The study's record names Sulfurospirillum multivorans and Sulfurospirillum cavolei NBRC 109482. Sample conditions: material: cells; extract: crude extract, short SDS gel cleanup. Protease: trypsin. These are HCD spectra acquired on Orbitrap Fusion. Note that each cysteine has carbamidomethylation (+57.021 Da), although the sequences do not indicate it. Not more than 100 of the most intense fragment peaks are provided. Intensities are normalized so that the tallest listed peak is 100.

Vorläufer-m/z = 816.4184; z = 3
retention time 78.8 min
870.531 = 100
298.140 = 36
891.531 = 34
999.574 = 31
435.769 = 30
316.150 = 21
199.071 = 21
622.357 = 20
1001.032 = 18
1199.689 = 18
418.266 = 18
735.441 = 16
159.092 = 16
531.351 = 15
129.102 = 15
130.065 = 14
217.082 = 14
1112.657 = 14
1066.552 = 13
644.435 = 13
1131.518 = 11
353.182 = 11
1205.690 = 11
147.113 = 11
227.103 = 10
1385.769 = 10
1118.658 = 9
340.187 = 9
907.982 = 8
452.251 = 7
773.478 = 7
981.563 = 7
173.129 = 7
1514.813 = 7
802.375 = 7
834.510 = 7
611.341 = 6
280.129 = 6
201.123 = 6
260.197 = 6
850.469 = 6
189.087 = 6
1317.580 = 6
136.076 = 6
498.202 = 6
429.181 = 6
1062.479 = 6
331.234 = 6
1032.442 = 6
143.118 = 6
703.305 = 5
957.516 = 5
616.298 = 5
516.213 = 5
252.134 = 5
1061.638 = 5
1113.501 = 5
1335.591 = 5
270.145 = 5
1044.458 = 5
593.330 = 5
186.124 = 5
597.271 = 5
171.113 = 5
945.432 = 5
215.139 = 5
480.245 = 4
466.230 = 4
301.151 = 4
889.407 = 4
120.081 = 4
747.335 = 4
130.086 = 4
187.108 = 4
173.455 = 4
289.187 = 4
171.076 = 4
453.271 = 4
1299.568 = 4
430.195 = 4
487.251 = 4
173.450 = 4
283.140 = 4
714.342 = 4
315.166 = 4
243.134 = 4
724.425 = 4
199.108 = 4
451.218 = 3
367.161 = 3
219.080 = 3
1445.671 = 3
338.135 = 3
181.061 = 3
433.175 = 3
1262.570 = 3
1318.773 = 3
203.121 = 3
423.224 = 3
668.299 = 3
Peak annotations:
147.113 y1
260.197 y2
331.234 y3
418.266 y4
531.351 y5
644.435 y6
773.478 y7
870.531 y8
435.769 y8++
999.574 y9
1112.657 y10
1199.689 y11
1385.769 y12
1514.813 y13
850.469 y15++
907.982 y16++
957.516 y17++
1001.032 y18++
1066.552 y19++
217.082 b2
316.150 b3
1062.479 b10
1335.591 b12
668.299 b12++
129.102 y1-H2O
130.086 y1-NH3
201.123 y4-NH3++
981.563 y9-H2O
199.071 b2-H2O
298.140 b3-H2O
429.181 b4-H2O
516.213 b5-H2O
1044.458 b10-H2O
1317.580 b12-H2O
189.087 a2
186.124 GK internal
187.108 SV internal
199.108 EP-CO internal
215.139 IE-CO internal
219.080 MS internal
227.103 EP internal
243.134 IE internal
301.151 DGK internal
315.166 GKE internal
340.187 IEP internal
430.195 DGKE internal
433.175 MSVD internal
453.271 PEIL internal
611.341 PEILSA internal
159.092 immonium W
Best hit: ESVMSVDGKEWSIEPEILSALK - firm, 99%
Mods: none
Mass error: +1.3 ppm
Bond coverage: 19 of 21
Protein match: D-glutamate cyclase-like C-terminal domain-containing protein (SMUL_0453, A0AA86AK36)
Location: 270-291
Species: Sulfurospirillum multivorans
Looks chimeric with: GIADTQQTCGVLSGGIGVLGLYAAK/3 at m/z 817.10, with b2 171.113, y3 289.187, y4 452.251, y6 622.357, b7 714.342, y7 735.441, y8 834.510, y9 891.531, b10 1032.442, y11 1061.638, y12 1118.658, b11 1131.518, y13 1205.690, y14 1318.773, b15 1445.671